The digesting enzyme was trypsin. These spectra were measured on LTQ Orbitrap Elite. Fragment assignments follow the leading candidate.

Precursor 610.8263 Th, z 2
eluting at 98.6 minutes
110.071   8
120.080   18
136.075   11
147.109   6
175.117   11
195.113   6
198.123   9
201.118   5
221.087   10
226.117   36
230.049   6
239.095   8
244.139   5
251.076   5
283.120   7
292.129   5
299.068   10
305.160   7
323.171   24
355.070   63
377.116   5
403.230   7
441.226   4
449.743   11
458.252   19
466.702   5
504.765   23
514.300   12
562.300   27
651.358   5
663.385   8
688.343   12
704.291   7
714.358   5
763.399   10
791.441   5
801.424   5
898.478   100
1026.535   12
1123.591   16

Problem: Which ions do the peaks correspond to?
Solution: 175.117 [y1]; 458.252 [y3]; 688.343 [y5]; 801.424 [y6]; 898.478 [y7]; 449.743 [y7(2+)]; 1026.535 [y8]; 1123.591 [y9]; 562.300 [y9(2+)]; 195.113 [b2]; 323.171 [b3]; 763.399 [b7]; 441.226 [y3-NH3]; 504.765 [y8-H2O(2+)]; 305.160 [b3-H2O]; 198.123 [int(PQ-CO)]; 226.117 [int(PQ)]

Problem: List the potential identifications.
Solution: PPQPITEPWR 99%

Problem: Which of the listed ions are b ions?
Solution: b2, b3 and b7.

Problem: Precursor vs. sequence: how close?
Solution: Theoretical m/z 610.8248; mass error +2.5 ppm.

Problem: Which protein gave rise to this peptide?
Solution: Carboxylic ester hydrolase (ACE-3, F6LW95), residues 66 to 75; it is shared, with other genes numbering 1.